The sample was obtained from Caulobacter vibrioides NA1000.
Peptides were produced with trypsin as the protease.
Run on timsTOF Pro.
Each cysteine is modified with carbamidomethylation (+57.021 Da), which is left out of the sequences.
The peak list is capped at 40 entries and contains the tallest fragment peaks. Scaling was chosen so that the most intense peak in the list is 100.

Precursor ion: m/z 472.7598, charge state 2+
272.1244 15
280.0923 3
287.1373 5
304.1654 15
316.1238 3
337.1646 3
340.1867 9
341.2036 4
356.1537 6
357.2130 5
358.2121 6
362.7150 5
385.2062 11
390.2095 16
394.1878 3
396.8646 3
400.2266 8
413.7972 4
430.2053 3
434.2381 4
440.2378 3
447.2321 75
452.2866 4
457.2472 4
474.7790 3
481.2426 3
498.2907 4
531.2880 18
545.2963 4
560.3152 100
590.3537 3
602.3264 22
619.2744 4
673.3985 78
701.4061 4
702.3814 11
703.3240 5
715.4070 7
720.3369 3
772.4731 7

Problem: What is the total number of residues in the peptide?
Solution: It contains 9 residues.

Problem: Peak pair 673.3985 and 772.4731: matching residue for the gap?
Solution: A gap of 99.0746 fits valine (V), residue mass 99.0684.

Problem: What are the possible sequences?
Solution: GDVLLGSQR (prob. 0.99)

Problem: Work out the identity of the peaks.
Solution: 390.2095 [y3], 447.2321 [y4], 560.3152 [y5], 673.3985 [y6], 772.4731 [y7], 272.1244 [b3], 385.2062 [b4], 498.2907 [b5], 430.2053 [y4-17], 357.2130 [a4]

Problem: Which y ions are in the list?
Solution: y3, y4, y5, y6 and y7.

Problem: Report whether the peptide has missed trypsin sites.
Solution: Zero.

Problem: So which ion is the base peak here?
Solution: It is y5 at m/z 560.3152: the last 5 residues (LGSQR), charge 1+.